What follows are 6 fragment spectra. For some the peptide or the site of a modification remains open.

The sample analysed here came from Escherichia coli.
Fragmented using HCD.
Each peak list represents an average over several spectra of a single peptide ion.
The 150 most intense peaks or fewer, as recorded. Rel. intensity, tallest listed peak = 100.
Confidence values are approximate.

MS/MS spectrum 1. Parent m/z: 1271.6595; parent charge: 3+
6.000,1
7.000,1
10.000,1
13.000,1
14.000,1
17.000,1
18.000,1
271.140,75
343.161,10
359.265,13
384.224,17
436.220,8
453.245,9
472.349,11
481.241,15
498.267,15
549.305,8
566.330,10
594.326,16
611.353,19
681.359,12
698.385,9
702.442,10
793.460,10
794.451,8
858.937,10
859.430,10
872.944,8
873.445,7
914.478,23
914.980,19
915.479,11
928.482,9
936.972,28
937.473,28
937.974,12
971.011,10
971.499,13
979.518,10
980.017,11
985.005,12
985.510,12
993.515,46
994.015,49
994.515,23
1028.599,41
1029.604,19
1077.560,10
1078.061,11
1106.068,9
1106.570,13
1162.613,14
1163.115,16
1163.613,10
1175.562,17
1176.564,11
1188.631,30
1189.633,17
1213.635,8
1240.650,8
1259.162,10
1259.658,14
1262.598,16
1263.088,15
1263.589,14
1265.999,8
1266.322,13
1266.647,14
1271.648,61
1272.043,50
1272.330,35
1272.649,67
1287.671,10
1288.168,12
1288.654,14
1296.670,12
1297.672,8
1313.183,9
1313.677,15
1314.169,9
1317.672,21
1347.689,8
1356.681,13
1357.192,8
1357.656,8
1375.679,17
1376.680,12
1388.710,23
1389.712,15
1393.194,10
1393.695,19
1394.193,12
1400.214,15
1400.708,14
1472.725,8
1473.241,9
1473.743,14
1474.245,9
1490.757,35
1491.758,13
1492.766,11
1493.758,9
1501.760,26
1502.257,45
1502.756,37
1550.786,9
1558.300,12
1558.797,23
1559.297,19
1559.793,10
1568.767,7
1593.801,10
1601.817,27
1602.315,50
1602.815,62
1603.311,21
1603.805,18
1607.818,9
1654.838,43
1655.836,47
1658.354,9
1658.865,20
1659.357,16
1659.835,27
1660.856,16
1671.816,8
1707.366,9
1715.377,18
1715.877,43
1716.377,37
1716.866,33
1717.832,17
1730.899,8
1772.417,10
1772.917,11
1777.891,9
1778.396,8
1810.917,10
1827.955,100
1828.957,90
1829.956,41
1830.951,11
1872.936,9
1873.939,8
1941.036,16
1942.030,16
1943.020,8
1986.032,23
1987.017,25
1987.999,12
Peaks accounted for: y24²⁺ 1287.671 | y28²⁺ 1501.760 | y29²⁺ +L 1558.300 | y30²⁺ +S 1601.817 | y31²⁺ +L 1658.354 | y32²⁺ +N 1715.377 | b3 +GNV 271.140 | b4 +I 384.224 | b5 +N 498.267 | b6 +L 611.353 | b7 +S 698.385 | b15 1550.786 | b21²⁺ 1077.560 | y12-H2O 1356.681 | y12-NH3 1357.656 | y25-NH3²⁺ 1347.689 | b5-NH3 481.241 | b6-NH3 594.326 | b7-NH3 681.359 | b8-H2O 793.460 | p³⁺ 1271.648 | b8-H2O isotope 794.451 | b21²⁺ isotope 1078.061 | y24²⁺ isotope 1288.168 | y24²⁺ 2nd isotope 1288.654 | y28²⁺ isotope 1502.257 | y28²⁺ 2nd isotope 1502.756 | y29²⁺ isotope 1558.797 | y29²⁺ 2nd isotope 1559.297 | y29²⁺ 3rd isotope 1559.793 | y30²⁺ isotope 1602.315 | y30²⁺ 2nd isotope 1602.815 | y30²⁺ 3rd isotope 1603.311 | y31²⁺ isotope 1658.865 | y31²⁺ 2nd isotope 1659.357 | y31²⁺ 3rd isotope 1659.835 | y32²⁺ isotope 1715.877 | y32²⁺ 2nd isotope 1716.377 | y32²⁺ 3rd isotope 1716.866
Assignment: GNVINLSLGFSHPVDHQLPAGITAEC(cam)PTQTEIVLKG
Confidence: fairly confident
Not ruled out: nothing close
Elemental formula: C168H270N46O53S | Theoretical neutral mass: 3811.9567 Da | Protein match: Large ribosomal subunit protein uL6 (rplF, P0AG55) | Protein positions: 100-135

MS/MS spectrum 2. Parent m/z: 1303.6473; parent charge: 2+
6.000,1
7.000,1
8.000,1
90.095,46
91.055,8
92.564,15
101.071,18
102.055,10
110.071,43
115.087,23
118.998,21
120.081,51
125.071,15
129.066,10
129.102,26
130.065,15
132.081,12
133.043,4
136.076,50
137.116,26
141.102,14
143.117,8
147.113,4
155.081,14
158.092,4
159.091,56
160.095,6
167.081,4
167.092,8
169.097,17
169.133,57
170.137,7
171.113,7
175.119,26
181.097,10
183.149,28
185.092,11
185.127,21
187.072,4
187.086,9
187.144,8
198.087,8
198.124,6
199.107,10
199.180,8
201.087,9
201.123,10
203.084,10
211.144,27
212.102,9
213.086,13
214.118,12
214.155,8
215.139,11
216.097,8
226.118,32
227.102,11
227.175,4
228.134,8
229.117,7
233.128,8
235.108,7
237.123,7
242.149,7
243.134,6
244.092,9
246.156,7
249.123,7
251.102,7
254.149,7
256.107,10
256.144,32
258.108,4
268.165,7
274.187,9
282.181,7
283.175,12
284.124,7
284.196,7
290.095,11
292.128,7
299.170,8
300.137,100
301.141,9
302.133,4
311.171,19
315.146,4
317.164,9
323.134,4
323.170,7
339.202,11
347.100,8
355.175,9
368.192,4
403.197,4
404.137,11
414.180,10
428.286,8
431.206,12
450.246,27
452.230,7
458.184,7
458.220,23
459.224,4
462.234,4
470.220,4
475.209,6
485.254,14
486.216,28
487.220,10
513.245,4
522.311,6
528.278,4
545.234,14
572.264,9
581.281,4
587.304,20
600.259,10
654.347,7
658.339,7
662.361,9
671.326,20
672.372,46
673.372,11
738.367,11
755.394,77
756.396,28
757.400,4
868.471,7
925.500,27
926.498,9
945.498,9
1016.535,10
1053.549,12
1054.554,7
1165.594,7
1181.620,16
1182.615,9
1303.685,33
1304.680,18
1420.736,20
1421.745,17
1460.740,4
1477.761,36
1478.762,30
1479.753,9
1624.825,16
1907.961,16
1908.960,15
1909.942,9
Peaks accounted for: y1 +R 175.119 | y2 +A 246.156 | y4 +GF 450.246 | y5 +H 587.304 | y6 +A 658.339 | y7 +P 755.394 | y8 +L 868.471 | y9 +G 925.500 | y10 +Q 1053.549 | y11 +Q 1181.620 | y14 +PAA 1420.736 | y15 +G 1477.761 | y16 +F 1624.825 | y18 +PW 1907.961 | b3 +GVP 254.149 | b5 +VC(cam) 513.245 | y1-NH3 158.092 | y7-NH3 738.367 | y15-NH3 1460.740 | a2 129.102 | a5 485.254 | int(GPA) 226.118 | int(GLP) 268.165 | int(LPA) 282.181 | int(QGL) 299.170 | int(GLPA) 339.202 | int(PAAQ) 368.192 | int(PWF) 431.206 | int(WPW) 470.220 | int(PAHGFA) 581.281 | Imm-Q 101.071 | Imm-H 110.071 | Imm-F 120.081 | Imm-C(cam) 133.043 | Imm-W 159.091 | Imm-W isotope 160.095 | y7 isotope 756.396 | y7 2nd isotope 757.400 | y9 isotope 926.498 | y10 isotope 1054.554 | y11 isotope 1182.615 | y14 isotope 1421.745 | y15 isotope 1478.762 | y15 2nd isotope 1479.753 | y18 isotope 1908.960 | y18 2nd isotope 1909.942
Assignment: GVPVC(cam)WPWFGPAAQQGLPAHGFAR
Confidence: confident
Not ruled out: nothing close
Elemental formula: C123H172N34O28S | Theoretical neutral mass: 2605.2801 Da | Protein match: Putative glucose-6-phosphate 1-epimerase (yeaD, P39173) | Protein positions: 76-99

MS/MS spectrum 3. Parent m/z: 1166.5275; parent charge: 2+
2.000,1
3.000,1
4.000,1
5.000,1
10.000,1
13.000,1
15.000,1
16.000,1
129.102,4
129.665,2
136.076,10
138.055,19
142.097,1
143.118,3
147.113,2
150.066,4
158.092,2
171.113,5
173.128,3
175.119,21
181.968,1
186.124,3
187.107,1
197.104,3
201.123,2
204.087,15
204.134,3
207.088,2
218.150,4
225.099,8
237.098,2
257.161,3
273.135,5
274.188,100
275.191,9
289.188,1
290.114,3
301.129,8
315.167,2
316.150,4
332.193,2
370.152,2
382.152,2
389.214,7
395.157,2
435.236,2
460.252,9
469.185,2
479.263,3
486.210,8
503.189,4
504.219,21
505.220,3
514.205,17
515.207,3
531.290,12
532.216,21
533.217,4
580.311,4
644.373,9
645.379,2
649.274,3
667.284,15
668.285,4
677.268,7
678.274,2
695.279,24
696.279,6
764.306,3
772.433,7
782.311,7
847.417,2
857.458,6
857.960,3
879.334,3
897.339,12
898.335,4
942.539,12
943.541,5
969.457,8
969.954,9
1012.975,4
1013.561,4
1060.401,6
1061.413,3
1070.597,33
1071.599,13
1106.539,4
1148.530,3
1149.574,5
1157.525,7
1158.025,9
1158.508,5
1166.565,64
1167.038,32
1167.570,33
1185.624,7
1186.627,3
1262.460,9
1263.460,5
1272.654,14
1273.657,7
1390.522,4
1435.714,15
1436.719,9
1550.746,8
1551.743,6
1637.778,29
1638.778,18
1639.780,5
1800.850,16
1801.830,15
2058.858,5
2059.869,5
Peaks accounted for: y1 +R 175.119 | y2 +V 274.188 | y3 +D 389.214 | y4 +A 460.252 | y5 +A 531.290 | y6 +L 644.373 | y7 +Q 772.433 | y9 +GL 942.539 | y11 +GA 1070.597 | y12 +D 1185.624 | y13 +S 1272.654 | y14 +Y 1435.714 | y15 +D 1550.746 | y16 +S 1637.778 | y17 +Y 1800.850 | y18²⁺ +H 969.457 | y19²⁺ +S 1012.975 | b4 395.157 | b5 +H 532.216 | b6 +Y 695.279 | b7 +S 782.311 | b8 +D 897.339 | b9 +Y 1060.401 | b11 +SD 1262.460 | b13 +GA 1390.522 | b20 2058.858 | y1-NH3 158.092 | y2-NH3 257.161 | b3-H2O 290.114 | b5-H2O 514.205 | b6-H2O 677.268 | b7-H2O 764.306 | b8-H2O 879.334 | a5 504.219 | a6 667.284 | p-H2O²⁺ 1157.525 | int(GL-CO) 143.118 | int(GL) 171.113 | int(SH-CO) 197.104 | int(SH-H2O) 207.088 | int(SH) 225.099 | int(HY-CO) 273.135 | int(HY) 301.129 | int(HYSD) 503.189 | Imm-Y 136.076 | y2 isotope 275.191 | a5 isotope 505.220 | b5-H2O isotope 515.207 | b5 isotope 533.217 | y6 isotope 645.379 | a6 isotope 668.285 | b6-H2O isotope 678.274 | b6 isotope 696.279 | b8 isotope 898.335 | y9 isotope 943.541 | y18²⁺ isotope 969.954 | b9 isotope 1061.413 | y11 isotope 1071.599 | p-H2O²⁺ isotope 1158.025 | p-H2O²⁺ 2nd isotope 1158.508 | y12 isotope 1186.627 | b11 isotope 1263.460 | y13 isotope 1273.657 | y14 isotope 1436.719 | y15 isotope 1551.743 | y16 isotope 1638.778 | y16 2nd isotope 1639.780 | y17 isotope 1801.830 | b20 isotope 2059.869
Assignment: GSYSHYSDYSDGAGLQLAADVR
Confidence: confident
Not ruled out: nothing close
Elemental formula: C100H146N28O37 | Theoretical neutral mass: 2331.0404 Da

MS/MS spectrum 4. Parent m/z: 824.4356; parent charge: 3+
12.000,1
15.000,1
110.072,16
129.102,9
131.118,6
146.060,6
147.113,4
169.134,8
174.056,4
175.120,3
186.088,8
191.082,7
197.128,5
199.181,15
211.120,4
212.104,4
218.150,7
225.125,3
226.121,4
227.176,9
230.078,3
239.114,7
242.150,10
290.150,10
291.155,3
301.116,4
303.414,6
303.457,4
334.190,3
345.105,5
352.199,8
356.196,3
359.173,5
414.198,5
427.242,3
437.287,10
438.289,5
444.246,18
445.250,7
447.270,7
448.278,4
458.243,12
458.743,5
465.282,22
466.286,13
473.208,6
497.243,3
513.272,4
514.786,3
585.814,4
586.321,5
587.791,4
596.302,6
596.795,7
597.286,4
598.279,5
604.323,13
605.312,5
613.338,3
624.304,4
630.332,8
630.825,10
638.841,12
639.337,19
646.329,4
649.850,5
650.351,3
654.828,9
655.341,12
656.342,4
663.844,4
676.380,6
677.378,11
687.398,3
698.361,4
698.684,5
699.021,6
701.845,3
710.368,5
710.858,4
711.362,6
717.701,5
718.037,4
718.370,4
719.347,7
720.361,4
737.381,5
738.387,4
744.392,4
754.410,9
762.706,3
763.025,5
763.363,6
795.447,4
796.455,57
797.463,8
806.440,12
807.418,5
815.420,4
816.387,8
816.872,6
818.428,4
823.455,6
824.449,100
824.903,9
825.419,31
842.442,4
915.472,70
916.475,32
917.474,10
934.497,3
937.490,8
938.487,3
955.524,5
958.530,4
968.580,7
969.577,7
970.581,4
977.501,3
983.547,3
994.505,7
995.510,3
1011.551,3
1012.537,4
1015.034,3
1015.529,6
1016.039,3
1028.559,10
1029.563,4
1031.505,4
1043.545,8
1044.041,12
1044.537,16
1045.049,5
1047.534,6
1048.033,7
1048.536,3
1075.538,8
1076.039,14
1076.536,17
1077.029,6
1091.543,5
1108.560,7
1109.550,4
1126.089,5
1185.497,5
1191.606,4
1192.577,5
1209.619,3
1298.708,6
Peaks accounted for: y1 +R 175.120 | y5 604.323 | y6 +D 719.347 | y7 +V 818.428 | y8 +P 915.472 | y8²⁺ 458.243 | y9 +I 1028.559 | y9²⁺ 514.786 | y15²⁺ 815.420 | b2 +GQ 186.088 | b8 842.442 | b9 +L 955.524 | b11²⁺ +NT 585.814 | b18²⁺ 934.497 | y9-NH3 1011.551 | y15-H2O²⁺ 806.440 | b3-H2O 239.114 | b7-H2O 711.362 | b9-H2O 937.490 | b13-H2O²⁺ 663.844 | p³⁺ 824.449 | y8²⁺ isotope 458.743 | b11²⁺ isotope 586.321 | y6 isotope 720.361 | y8 isotope 916.475 | y8 2nd isotope 917.474 | b9-H2O isotope 938.487 | y9 isotope 1029.563
Assignment: GQAETNKILNTSSVIPVDGLC(cam)VR
Confidence: fairly confident
Not ruled out: nothing close
Elemental formula: C104H179N31O36S | Theoretical neutral mass: 2470.2850 Da | Protein match: Aspartate-semialdehyde dehydrogenase (asd, P0A9Q9) | Protein positions: 245-267

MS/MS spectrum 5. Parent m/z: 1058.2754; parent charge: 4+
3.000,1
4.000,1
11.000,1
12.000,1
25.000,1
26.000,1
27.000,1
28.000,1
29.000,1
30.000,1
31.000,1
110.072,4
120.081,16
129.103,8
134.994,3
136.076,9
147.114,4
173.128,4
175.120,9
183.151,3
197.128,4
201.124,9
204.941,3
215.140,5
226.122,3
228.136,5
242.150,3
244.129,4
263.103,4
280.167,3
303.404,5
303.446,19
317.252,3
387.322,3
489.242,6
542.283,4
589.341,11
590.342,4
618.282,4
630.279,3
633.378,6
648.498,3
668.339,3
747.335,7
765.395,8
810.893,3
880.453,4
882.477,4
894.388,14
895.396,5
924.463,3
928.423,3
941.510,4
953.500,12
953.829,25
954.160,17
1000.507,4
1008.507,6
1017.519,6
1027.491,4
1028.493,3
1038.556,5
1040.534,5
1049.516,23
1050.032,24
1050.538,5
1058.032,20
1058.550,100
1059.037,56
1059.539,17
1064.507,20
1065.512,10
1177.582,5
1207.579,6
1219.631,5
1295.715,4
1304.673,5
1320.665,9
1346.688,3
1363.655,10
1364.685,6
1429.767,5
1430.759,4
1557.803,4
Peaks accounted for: y1 +R 175.120 | y4 +GQE 489.242 | y5 +E 618.282 | y6 +E 747.335 | y7 +F 894.388 | y9 +GL 1064.507 | y10 +L 1177.582 | y12 +GE 1363.655 | b3 +GSV 244.129 | b3-H2O 226.122 | Imm-F 120.081 | Imm-Y 136.076 | y7 isotope 895.396 | y9 isotope 1065.512
Assignment: GSVAVLIKDEEGKEM(ox)ILSYLN(deam)QGDFIGELGLFEEGQER
Confidence: tentative
Not ruled out: nothing close

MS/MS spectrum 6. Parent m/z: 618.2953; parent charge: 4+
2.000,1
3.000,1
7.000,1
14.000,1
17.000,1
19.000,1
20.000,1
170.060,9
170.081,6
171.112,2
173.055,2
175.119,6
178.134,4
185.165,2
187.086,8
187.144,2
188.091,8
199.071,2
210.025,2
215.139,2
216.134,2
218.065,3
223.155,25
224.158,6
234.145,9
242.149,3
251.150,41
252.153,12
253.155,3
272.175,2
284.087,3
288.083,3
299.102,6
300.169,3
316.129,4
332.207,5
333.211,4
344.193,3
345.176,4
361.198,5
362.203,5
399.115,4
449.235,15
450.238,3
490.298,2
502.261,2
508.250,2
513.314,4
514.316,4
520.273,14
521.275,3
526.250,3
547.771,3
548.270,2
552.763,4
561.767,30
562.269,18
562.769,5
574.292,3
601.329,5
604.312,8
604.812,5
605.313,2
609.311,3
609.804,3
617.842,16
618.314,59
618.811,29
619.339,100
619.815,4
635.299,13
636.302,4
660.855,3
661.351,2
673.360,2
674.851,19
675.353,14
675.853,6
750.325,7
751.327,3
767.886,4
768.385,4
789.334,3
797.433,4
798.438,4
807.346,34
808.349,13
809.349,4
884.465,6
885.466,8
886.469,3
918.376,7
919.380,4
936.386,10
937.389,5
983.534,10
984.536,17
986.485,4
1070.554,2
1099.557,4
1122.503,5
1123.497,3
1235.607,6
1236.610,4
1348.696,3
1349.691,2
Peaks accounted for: y2 +SK 234.145 | y4 +SQ 449.235 | y5 +A 520.273 | y6 +D 635.299 | y7 +D 750.325 | y8 +G 807.346 | y9 +E 936.386 | b2 +HL 251.150 | b4 +QE 508.250 | b9²⁺ 526.250 | b10²⁺ +A 561.767 | b11 +I 1235.607 | b12 +I 1348.696 | b12²⁺ 674.851 | b13²⁺ +W 767.886 | y2-H2O 216.134 | y3-H2O 344.193 | y3-NH3 345.176 | y5-H2O 502.261 | y8-H2O 789.334 | y9-H2O 918.376 | b3-H2O 361.198 | b10-H2O²⁺ 552.763 | a2 223.155 | int(GD) 173.055 | int(LQ) 242.149 | int(IW-CO) 272.175 | int(GDD) 288.083 | int(IW) 300.169 | int(WE) 316.129 | a2 isotope 224.158 | b2 isotope 252.153 | b2 2nd isotope 253.155 | y4 isotope 450.238 | y5 isotope 521.275 | b10²⁺ isotope 562.269 | b10²⁺ 2nd isotope 562.769 | y6 isotope 636.302 | b12²⁺ isotope 675.353 | b12²⁺ 2nd isotope 675.853 | y7 isotope 751.327 | b13²⁺ isotope 768.385 | y8 isotope 808.349 | y8 2nd isotope 809.349 | y9-H2O isotope 919.380 | y9 isotope 937.389 | b11 isotope 1236.610 | b12 isotope 1349.691
Assignment: HLQENGDRTAIIWEGDDASQSK
Confidence: confident
Not ruled out: nothing close
Elemental formula: C103H160N32O39 | Theoretical neutral mass: 2469.1520 Da | Protein match: Acetyl-coenzyme A synthetase (acs, P27550) | Protein positions: 85-106